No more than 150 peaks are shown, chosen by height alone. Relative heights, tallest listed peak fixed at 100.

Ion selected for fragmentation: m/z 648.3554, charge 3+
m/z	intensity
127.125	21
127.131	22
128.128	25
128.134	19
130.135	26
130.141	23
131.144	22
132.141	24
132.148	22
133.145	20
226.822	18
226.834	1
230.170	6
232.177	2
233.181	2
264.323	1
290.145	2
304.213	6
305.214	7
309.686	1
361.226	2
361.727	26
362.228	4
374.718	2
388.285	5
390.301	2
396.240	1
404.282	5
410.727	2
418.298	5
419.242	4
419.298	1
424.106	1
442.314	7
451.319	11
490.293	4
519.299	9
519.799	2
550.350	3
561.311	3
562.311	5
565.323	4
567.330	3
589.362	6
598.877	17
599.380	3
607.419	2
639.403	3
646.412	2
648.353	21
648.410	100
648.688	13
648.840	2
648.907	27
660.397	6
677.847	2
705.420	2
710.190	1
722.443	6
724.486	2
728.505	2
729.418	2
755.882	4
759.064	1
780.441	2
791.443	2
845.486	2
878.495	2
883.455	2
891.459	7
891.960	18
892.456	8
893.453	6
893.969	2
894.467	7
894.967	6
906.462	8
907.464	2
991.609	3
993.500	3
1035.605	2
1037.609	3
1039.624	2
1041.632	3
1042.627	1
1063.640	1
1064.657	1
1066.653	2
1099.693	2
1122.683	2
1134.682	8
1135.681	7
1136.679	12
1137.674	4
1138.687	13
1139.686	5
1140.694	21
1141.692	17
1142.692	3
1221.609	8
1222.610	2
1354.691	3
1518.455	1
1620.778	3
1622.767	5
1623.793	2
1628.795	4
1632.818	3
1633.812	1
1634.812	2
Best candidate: [TMTpro]-NAVAMDSLN[Deamidated]DRK[TMTpro]
Certainty: near certain, 99%
Monoisotopic mass: 1942.0439 Da | Error: +0.2 ppm | Intensity explained: 46% | Measured neutral mass: 1942.044 Da | Order not fixed by the main ion series: N1-A2
Annotation: reporter at 127.125, reporter at 127.131, reporter at 128.128, reporter at 128.134, reporter at 130.135, reporter at 130.141, reporter at 131.144, reporter at 132.141, reporter at 132.148, reporter at 133.145, y2++ at 304.213, intact tag at 305.214, y3++ at 361.727, y3++ M+1 at 362.228, y4-NH3++ at 410.727, y4++ at 419.242, y1 at 451.319, b2 at 490.293, y6++ at 519.299, y6++ M+1 at 519.799, b3 at 589.362, y2 at 607.419, p+++ at 648.353, p+++ M+1 at 648.688, b4 at 660.397, y9++ at 677.847, y3-NH3 at 705.420, y3 at 722.443, b5 at 791.443, b6 at 906.462, b6 M+1 at 907.464, b7 at 993.500, b9 at 1221.609, b9 M+1 at 1222.610, y9 at 1354.691

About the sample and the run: Digestion protease: trypsin. Acquisition instrument: Orbitrap Fusion Lumos.